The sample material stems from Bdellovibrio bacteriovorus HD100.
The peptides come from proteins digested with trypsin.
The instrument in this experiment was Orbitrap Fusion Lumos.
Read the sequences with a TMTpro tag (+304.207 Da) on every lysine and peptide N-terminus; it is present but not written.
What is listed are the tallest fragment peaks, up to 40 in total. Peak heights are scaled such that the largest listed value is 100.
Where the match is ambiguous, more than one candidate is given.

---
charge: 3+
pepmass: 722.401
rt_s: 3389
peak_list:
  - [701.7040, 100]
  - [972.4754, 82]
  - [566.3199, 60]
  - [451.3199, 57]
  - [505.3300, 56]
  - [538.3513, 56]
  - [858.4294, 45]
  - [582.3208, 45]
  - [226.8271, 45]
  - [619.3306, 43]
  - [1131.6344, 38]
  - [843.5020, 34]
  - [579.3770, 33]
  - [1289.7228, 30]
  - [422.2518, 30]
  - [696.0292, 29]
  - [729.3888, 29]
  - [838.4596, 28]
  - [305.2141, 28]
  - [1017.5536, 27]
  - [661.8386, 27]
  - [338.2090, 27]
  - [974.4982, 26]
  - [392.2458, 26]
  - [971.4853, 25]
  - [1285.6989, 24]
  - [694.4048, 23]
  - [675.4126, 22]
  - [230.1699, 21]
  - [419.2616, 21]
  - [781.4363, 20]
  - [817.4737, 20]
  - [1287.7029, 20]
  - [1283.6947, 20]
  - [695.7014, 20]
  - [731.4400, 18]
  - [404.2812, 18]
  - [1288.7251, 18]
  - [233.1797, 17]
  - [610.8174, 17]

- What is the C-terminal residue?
  The residue is lysine (K).

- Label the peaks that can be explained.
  {"y1 +K": 451.32, "y2 +S": 538.35, "y3 +H": 675.41, "y3^2+": 338.21, "y5 +PA": 843.50, "y5^2+": 422.25, "b1 +S": 392.25, "b2 +I": 505.33, "b6": 817.47, "tag ion": 305.21}

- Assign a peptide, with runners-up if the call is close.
  SIPAGSYNIDPAHSK
Match confidence: very high, 99%

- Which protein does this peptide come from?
  YceI protein (yceI, Q6MP59), residues 21 to 35.

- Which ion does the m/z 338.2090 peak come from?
  Assignment for m/z 338.2090: y3^2+, i.e. the last 3 residues (HSK), charge 2+.

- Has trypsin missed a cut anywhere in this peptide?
  None present.